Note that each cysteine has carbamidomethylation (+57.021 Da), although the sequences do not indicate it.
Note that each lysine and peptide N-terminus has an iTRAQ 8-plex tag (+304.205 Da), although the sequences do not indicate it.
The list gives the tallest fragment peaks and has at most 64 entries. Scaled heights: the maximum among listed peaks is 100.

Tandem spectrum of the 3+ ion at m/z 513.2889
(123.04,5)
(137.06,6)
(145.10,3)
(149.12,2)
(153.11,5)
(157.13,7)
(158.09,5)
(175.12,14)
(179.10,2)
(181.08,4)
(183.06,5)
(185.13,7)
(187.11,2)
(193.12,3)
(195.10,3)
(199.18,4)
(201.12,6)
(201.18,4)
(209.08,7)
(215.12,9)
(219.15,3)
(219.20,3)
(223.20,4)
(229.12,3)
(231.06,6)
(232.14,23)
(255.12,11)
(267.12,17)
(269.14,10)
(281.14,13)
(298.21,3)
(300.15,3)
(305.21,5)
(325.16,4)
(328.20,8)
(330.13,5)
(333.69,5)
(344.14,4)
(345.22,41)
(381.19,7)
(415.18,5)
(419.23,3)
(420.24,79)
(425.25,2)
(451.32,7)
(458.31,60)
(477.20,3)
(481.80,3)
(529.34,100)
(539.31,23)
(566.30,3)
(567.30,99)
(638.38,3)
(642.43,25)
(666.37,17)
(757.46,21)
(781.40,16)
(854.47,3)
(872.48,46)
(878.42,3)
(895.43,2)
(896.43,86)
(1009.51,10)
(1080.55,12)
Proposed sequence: DFVDDLALLGR
Assignment confidence: 99%
Other possibilities: -
Modifications: only the fixed ones | Chemical formula: C62[13C]7H112N17[15N]O21 | Monoisotopic mass: 1536.8455 Da | Precursor error: -0.4 ppm | Cleavages seen: 10 of 10 | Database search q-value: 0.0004 | Organism: Phaeodactylum tricornutum
Interpreted peaks: 157.13 -> internal LA-CO, 158.09 -> y1-NH3, 175.12 -> y1, 185.13 -> internal LA, 201.12 -> internal DL-CO, 215.12 -> y2-NH3, 229.12 -> internal DL, 231.06 -> internal DD, 232.14 -> y2, 298.21 -> internal LAL, 300.15 -> internal DLA, 328.20 -> y3-NH3, 330.13 -> internal VDD, 344.14 -> internal DDL, 345.22 -> y3, 415.18 -> internal DDLA, 420.24 -> b1, 458.31 -> y4, 477.20 -> internal FVDD, 529.34 -> y5, 539.31 -> a2, 567.30 -> b2, 638.38 -> a3, 642.43 -> y6, 666.37 -> b3, 757.46 -> y7, 781.40 -> b4, 854.47 -> y8-H2O, 872.48 -> y8, 878.42 -> b5-H2O, 896.43 -> b5, 1009.51 -> b6, 1080.55 -> b7

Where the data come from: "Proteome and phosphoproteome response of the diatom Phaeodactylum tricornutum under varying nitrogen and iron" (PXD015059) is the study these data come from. This one is from Phaeodactylum tricornutum. Conditions of this sample: material: cells. Proteolysis was carried out with trypsin. Spectra were acquired on LTQ Orbitrap Velos.